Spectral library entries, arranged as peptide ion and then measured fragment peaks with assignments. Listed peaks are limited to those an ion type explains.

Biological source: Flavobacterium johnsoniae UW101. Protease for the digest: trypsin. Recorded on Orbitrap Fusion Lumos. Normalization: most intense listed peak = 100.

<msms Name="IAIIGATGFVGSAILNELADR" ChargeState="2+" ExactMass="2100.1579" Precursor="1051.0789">
<MZ>157.1325 175.1179 185.1274 242.1488 284.1958 290.1447 298.2113 306.1435 355.2322 357.1752 361.1816 474.2650 603.3063 717.3484 830.4319 943.5151 1014.5511 1101.5826 1141.5867 1158.6029 1257.6705 1404.7362 1461.7578 1562.8037 1633.8403 1672.8522 1673.8511 1690.8604 1803.9426</MZ>
<int>11 36 42 14 7 5 31 4 13 5 9 16 8 13 20 13 16 19 5 100 49 22 56 37 13 5 6 42 7</int>
<ion>"a2" "y1" "b2" "int IGA" "int IIG" "y2" "b3" "int TGF" "int AIIG" "int LNE" "y3" "y4" "y5" "y6" "y7" "y8" "y9" "y10" "y11-NH3" "y11" "y12" "y13" "y14" "y15" "y16" "y17-H2O" "y17-NH3" "y17" "y18"</ion>
</msms>
Match confidence: 99%

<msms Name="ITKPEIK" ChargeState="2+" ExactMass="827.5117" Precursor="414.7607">
<MZ>129.1013 130.0852 147.1118 187.1430 199.1065 212.1381 215.1379 226.1539 227.1014 230.1487 242.1853 260.1955 337.1853 340.1851 355.1958 358.2196 371.2272 389.2370 456.2433 468.2793 486.2898 541.3326 551.3152 569.3259 596.3737 614.3839 697.4191 715.4309</MZ>
<int>61 10 19 21 3 5 7 3 31 13 5 41 6 25 6 4 6 5 3 12 100 3 3 6 7 27 3 42</int>
<ion>"y1-H2O" "y1-NH3" "y1" "a2" "int PE-CO" "int TK-H2O" "b2" "int KP" "int PE" "int TK" "y2-H2O" "y2" "int KPE-H2O" "int PEI" "int KPE" "y6^2" "y3-H2O" "y3" "int TKPE" "y4-H2O" "y4" "a5" "b5-H2O" "b5" "y5-H2O" "y5" "y6-H2O" "y6"</ion>
</msms>
Match confidence: 99%